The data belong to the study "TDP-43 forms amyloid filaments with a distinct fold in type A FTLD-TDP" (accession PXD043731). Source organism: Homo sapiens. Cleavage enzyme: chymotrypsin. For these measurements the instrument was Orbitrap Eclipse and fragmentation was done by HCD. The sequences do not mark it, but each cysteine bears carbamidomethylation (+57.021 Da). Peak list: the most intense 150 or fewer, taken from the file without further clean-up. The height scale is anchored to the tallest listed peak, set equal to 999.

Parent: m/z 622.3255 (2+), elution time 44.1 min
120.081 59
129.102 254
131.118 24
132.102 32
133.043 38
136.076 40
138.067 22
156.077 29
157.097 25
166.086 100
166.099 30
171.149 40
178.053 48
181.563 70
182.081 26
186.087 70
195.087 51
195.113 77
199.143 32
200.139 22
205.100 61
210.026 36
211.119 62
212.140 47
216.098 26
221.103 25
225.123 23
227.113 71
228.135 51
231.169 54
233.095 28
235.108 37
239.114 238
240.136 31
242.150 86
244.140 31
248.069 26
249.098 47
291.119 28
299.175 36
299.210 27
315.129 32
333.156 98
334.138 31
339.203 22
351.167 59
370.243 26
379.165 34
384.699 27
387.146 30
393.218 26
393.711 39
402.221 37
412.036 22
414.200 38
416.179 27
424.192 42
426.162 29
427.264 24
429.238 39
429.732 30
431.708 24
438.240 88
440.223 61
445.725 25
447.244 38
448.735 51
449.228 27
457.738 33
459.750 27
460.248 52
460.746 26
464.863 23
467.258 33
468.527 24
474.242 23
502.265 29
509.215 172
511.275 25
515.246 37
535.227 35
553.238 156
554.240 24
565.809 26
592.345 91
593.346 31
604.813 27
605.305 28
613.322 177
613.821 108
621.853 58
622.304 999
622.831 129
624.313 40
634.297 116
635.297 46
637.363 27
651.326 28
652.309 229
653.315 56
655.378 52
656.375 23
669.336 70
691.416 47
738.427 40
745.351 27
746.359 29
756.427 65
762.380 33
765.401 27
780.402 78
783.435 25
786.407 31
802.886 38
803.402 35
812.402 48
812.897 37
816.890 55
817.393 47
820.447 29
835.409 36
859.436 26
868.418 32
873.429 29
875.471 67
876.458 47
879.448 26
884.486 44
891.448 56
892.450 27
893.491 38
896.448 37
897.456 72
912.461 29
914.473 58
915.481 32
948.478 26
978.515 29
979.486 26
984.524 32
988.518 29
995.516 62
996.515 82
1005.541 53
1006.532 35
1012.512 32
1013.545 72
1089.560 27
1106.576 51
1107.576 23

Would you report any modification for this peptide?
No modification to report.

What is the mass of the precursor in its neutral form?
The m/z less the proton mass (1.00728), all multiplied by 2, is 1242.636 Da.

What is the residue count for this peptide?
Residues: 11.

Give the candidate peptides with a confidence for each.
HTNAEVKLQGF (0.99)

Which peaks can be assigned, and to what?
- imm F, 120.081
- y1, 166.086
- a2, 211.119
- b2-H2O, 221.103
- b2, 239.114
- int(NAE), 315.129
- y3-H2O, 333.156
- y3-NH3, 334.138
- y3, 351.167
- int(KLQ), 370.243
- y7-NH3^2, 402.221
- int(NAEV), 414.200
- int(TNAE), 416.179
- b4, 424.192
- int(KLQG), 427.264
- b8-H2O^2, 438.240
- b8^2, 447.244
- b9-H2O^2, 502.265
- b9^2, 511.275
- b5-H2O, 535.227
- b5, 553.238
- b5 M+1, 554.240
- y5, 592.345
- y5 M+1, 593.346
- precursor-H2O^2, 613.322
- precursor-H2O^2 M+1, 613.821
- a6, 624.313
- b6-H2O, 634.297
- b6-H2O M+1, 635.297
- b6, 652.309
- b6 M+1, 653.315
- y6, 691.416
- b7-H2O, 762.380
- b7, 780.402
- y7, 820.447
- b8-H2O, 875.471
- b8-NH3, 876.458
- b8, 893.491
- y9-NH3, 988.518
- y9, 1005.541
- y10-NH3, 1089.560
- y10, 1106.576
- y10 M+1, 1107.576

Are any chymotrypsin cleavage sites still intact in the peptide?
The enzyme failed to cut after L8, giving a count of 1.

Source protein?
SH2 domain-containing protein 3C (SH2D3C, Q8N5H7), residues 794 to 804.

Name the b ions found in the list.
b2, b4, b5, b6, b7, b8 and b9.

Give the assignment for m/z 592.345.
The peak at m/z 592.345 is y5: the last 5 residues (KLQGF), charge 1+.